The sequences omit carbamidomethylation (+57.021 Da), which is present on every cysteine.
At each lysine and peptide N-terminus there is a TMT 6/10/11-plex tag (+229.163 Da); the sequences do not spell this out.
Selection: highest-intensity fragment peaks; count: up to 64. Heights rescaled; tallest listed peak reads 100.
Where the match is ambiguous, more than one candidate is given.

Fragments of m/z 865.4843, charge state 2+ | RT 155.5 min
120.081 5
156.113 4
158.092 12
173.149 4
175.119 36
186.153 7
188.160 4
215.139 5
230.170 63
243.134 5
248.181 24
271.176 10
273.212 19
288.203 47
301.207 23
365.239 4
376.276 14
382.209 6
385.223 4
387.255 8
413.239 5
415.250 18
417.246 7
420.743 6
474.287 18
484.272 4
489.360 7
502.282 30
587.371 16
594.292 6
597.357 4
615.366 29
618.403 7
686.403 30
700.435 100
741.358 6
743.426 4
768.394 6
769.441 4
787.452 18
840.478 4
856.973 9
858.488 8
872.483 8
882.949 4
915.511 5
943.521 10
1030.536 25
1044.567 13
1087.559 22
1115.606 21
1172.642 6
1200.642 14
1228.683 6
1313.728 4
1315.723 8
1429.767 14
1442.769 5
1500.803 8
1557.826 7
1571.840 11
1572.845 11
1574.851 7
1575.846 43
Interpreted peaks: 158.092 y1-NH3 | 175.119 y1 | 215.139 int IE-CO | 230.170 tag ion | 243.134 int IE | 271.176 y2-NH3 | 273.212 a1 | 288.203 y2 | 301.207 b1 | 387.255 a2 | 413.239 int GLIE | 415.250 b2 | 417.246 y3 | 474.287 a3 | 484.272 b3-H2O | 502.282 b3 | 587.371 a4 | 597.357 b4-H2O | 615.366 b4 | 686.403 b5 | 700.435 y6 | 769.441 b6-H2O | 787.452 b6 | 840.478 b7-H2O | 856.973 prec-NH3^2+ | 858.488 b7 | 872.483 y8 | 915.511 b8 | 943.521 y9 | 1030.536 b9 | 1044.567 y10 | 1087.559 b10 | 1115.606 y11 | 1172.642 a11 | 1200.642 b11 | 1228.683 y12 | 1313.728 b12 | 1315.723 y13 | 1429.767 y14 | 1442.769 b13
Peptide candidates:
1. ANSLATAGDGLIELR, 99%
Chemical formula: C71[13C]4H129N20[15N]O25 | Theoretical neutral mass: 1728.9573 Da | Error: -1.9 ppm | Explained intensity: 77% | Bonds covered: 14 of 14 | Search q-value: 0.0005 | Protein: Prohibitin 1 (PHB1, P35232) | Position in protein: 225-239 | Protein's organism: Homo sapiens | Order taken from the database: none

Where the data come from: The sample under study is from Homo sapiens. Enzyme: trypsin. These are HCD spectra acquired on Q Exactive.